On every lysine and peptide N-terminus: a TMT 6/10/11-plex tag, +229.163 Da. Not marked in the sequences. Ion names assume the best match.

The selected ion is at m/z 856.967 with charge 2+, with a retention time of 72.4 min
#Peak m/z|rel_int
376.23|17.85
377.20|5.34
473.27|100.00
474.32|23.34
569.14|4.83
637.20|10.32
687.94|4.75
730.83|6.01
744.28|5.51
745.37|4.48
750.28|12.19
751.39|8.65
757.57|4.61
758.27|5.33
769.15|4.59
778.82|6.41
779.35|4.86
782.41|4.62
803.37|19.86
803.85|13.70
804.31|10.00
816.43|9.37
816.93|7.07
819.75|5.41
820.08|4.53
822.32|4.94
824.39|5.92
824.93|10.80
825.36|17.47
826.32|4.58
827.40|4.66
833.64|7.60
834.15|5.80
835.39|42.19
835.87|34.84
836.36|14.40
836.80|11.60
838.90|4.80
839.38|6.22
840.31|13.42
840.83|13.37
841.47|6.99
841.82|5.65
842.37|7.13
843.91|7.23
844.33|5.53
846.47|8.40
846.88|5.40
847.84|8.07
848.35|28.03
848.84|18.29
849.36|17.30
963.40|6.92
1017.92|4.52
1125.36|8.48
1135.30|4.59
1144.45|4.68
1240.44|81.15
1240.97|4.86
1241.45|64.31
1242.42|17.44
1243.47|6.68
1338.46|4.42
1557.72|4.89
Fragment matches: 376.23: y1 | 377.20: y1 iso1 | 473.27: y2 | 474.32: y2 iso1 | 637.20: b3 | 750.28: b4 | 847.84: prec-H2O++ | 848.84: prec-NH3++ | 963.40: y6 | 1125.36: b7 | 1240.44: b8
Best candidate: MFEIVFEDPK (confident, 98%)
Monoisotopic mass: 1711.9261 Da | Share of listed intensity explained: 35% | Cleavages seen: 5 of 9 | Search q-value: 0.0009 | Protein match: Bifunctional glutamate/proline--tRNA ligase (EPRS1, P07814) | Species: Homo sapiens | Order taken from the database: M1-E3, V5-E7

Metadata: Sample origin: Homo sapiens. The peptides come from proteins digested with trypsin. Acquisition details: instrument LTQ Orbitrap, fragmentation CID. Fragment m/z values are accurate only to about 0.5.